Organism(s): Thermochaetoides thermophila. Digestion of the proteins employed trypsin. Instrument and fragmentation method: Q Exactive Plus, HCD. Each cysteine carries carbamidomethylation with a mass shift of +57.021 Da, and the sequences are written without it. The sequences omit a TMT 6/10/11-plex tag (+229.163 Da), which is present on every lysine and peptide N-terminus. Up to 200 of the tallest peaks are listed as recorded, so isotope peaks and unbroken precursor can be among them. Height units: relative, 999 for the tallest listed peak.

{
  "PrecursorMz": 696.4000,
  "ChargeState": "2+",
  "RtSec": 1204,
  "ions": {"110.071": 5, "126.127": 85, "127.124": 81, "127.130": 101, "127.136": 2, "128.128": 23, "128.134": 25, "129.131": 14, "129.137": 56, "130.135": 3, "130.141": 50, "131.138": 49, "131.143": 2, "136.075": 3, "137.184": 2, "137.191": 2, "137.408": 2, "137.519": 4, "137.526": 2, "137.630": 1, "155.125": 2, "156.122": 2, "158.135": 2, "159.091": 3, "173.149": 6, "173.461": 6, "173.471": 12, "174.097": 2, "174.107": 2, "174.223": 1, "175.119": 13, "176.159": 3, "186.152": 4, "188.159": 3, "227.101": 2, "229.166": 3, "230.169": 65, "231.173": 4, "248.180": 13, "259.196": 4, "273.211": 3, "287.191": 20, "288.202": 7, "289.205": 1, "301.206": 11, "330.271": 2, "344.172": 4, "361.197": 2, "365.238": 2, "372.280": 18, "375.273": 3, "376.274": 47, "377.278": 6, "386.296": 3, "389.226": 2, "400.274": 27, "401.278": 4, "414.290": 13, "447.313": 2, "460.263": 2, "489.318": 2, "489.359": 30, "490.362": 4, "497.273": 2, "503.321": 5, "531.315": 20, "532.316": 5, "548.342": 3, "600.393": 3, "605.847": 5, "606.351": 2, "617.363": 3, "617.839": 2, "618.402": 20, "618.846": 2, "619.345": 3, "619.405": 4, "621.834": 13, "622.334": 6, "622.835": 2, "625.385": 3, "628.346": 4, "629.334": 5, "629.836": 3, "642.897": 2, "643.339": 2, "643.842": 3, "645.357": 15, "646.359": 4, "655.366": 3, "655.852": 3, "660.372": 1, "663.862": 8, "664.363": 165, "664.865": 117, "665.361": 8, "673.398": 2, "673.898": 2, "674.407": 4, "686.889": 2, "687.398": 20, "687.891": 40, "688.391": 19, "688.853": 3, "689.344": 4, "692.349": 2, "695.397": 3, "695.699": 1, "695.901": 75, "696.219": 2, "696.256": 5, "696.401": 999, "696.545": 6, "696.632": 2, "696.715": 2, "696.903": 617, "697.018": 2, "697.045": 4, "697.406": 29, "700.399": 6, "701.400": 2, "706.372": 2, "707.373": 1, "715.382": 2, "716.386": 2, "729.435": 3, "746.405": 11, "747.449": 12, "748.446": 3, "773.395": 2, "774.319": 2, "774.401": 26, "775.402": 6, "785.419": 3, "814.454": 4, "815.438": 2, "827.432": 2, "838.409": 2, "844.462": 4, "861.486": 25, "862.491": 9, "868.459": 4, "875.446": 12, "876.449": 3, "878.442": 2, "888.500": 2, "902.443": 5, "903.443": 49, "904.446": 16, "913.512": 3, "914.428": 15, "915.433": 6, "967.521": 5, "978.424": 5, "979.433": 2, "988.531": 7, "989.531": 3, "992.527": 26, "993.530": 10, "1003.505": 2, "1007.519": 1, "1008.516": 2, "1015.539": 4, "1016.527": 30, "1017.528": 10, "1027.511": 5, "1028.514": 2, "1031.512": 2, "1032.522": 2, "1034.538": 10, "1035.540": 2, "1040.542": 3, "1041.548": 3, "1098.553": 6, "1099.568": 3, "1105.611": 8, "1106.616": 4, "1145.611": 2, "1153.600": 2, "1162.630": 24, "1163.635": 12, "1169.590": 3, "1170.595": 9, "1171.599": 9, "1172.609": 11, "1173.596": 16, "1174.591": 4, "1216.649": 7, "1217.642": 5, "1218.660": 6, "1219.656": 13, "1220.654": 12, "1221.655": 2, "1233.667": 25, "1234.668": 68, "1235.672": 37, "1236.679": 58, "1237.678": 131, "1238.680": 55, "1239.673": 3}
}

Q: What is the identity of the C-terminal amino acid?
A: K, that is, lysine.

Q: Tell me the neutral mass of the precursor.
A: Result 1390.785 Da; calc: (m/z − 1.00728) × 2.

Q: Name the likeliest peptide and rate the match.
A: GLMNEEIK
Assignment confidence: confident

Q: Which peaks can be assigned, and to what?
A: 376.274 is y1 +K; 489.359 is y2 +I; 618.402 is y3 +E; 747.449 is y4 +E; 861.486 is y5 +N; 992.527 is y6 +M; 1105.611 is y7 +L; 287.191 is b1 +G; 400.274 is b2 +L; 531.315 is b3 +M; 645.357 is b4 +N; 774.401 is b5 +E; 903.443 is b6 +E; 1016.527 is b7 +I; 600.393 is y3-H2O; 729.435 is y4-H2O; 844.462 is y5-NH3; 259.196 is a1; 372.280 is a2; 503.321 is a3; 617.363 is a4; 746.405 is a5; 875.446 is a6; 988.531 is a7; 687.398 is p-H2O(2+); 687.891 is p-NH3(2+); 696.401 is p(2+); 230.169 is tag ion; 126.127 is tag reporter; 127.124 is tag reporter; 127.130 is tag reporter; 127.136 is tag reporter; 128.128 is tag reporter; 128.134 is tag reporter; 129.131 is tag reporter; 129.137 is tag reporter; 130.135 is tag reporter; 130.141 is tag reporter; 131.138 is tag reporter; 131.143 is tag reporter; 231.173 is tag ion+i; 377.278 is y1+i; 401.278 is b2+i; 490.362 is y2+i; 532.316 is b3+i; 619.405 is y3+i; 646.359 is b4+i; 688.391 is p-NH3(2+)+i; 748.446 is y4+i; 775.402 is b5+i; 862.491 is y5+i; 876.449 is a6+i; 904.446 is b6+i; 989.531 is a7+i; 993.530 is y6+i; 1017.528 is b7+i; 1106.616 is y7+i

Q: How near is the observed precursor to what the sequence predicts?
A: The expected m/z is 696.4021, making the error -3.0 ppm.

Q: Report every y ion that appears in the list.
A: y1, y2, y3, y4, y5, y6 and y7.